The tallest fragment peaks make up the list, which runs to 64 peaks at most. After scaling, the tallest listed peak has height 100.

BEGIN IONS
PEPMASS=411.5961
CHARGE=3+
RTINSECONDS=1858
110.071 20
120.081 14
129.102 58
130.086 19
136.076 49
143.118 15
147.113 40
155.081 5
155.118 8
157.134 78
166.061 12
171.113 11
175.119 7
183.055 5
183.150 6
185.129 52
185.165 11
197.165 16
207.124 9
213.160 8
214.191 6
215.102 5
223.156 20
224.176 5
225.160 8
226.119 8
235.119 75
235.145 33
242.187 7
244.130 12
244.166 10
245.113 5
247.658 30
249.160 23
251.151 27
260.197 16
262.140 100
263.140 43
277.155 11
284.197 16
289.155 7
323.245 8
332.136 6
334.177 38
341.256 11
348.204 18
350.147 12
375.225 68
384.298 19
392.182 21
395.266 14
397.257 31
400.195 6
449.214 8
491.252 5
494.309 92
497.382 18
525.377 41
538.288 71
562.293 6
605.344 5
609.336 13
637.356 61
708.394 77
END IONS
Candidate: KLVAIVDPHIK
How sure: 99%
Modifications: none | Theoretical neutral mass: 1231.7652 Da | Error: +1.0 ppm | Share of listed intensity explained: 30% | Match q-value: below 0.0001 | Protein's organism: Homo sapiens | Order taken from the database: K1-L2, A4-I5
Peak assignments: 110.071: imm(H) | 129.102: y1-H2O+ | 130.086: y1-NH3+ | 147.113: y1+ | 214.191: a2+ | 224.176: b2-H2O+ | 225.160: b2-NH3+ | 242.187: b2+ | 247.658: y4++ | 260.197: y2+ | 323.245: b3-H2O+ | 341.256: b3+ | 348.204: internal PHI | 350.147: internal DPH | 395.266: b4-NH3+ | 397.257: y3+ | 449.214: internal VDPH | 494.309: y4+ | 497.382: a5+ | 525.377: b5+ | 609.336: y5+
Another precursor seems to contribute: LAVYIDK, 2+, precursor 411.24. Ions: 185.129: b2+ | 262.140: y2+ | 284.197: b3+ | 375.225: y3+ | 538.288: y4+ | 637.356: y5+ | 708.394: y6+

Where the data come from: Sample: Homo sapiens. The study asks which human proteins physically associate with Amuc_2172, a GCN5-related acetyltransferase from Akkermansia muciniphila that acts as a histone lactylation transferase. HEK293T cells expressing Flag-tagged Amuc_2172 or a control vector were subjected to anti-Flag immunoprecipitation, and the co-purified proteins were identified by LC-MS/MS. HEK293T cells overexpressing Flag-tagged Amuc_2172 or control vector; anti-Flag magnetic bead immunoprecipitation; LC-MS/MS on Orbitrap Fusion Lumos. Proteins were digested with trypsin. Mass spectrometer: Orbitrap Fusion Lumos. Fragmentation method: HCD.